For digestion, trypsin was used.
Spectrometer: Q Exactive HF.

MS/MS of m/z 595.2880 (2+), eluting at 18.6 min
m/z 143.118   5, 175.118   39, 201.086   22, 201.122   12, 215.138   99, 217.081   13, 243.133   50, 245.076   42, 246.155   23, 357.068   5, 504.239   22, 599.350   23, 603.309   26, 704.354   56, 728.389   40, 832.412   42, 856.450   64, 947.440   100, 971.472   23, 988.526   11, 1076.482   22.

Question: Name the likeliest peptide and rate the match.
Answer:
* LEDGATVEEAR | 99%

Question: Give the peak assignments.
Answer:
947.440	y9
215.138	a2
704.354	y6
243.133	b2
832.412	y8
245.076	int. ED
175.118	y1
603.309	y5
246.155	y2
504.239	y4
1076.482	y10
201.086	int. EA
217.081	int. ED-CO
201.122	int. TV

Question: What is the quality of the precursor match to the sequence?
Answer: The calculated m/z comes out at 595.2884, for an error of -0.7 ppm.